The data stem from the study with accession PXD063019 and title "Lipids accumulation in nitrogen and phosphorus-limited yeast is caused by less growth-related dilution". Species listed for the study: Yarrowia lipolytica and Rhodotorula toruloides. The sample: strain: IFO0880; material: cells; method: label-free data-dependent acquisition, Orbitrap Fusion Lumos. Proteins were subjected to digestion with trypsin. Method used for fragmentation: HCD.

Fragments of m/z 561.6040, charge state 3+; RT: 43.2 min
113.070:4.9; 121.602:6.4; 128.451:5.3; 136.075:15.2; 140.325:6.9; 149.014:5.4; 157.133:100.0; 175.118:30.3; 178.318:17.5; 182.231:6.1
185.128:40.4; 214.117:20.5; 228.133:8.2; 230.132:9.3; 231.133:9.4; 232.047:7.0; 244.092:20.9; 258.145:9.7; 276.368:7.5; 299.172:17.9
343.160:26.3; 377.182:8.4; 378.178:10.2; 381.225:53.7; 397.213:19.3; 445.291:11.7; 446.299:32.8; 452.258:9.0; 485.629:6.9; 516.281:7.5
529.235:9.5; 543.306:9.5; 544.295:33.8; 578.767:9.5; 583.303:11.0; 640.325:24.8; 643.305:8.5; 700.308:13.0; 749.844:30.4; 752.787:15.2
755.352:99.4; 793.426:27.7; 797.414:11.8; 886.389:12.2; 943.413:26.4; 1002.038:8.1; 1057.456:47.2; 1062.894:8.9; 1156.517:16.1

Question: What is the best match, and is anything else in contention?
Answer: AIVNEVNGMN(deam)GMAPHK
Estimated confidence: 99%

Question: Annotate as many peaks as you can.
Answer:
157.133,a2
185.128,b2
214.117,int(VN)
244.092,int(NE)
343.160,int(VNE)
378.178,y7 2+
381.225,y3
452.258,y4
529.235,y10 2+
578.767,y11 2+
583.303,y5
640.325,y6
700.308,y13 2+
749.844,y14 2+
755.352,y7
797.414,b8
886.389,y8
943.413,y9
1057.456,y10
1156.517,y11

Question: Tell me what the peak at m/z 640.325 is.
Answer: What appears at m/z 640.325 is y6, namely the last 6 residues (GMAPHK), charge 1+.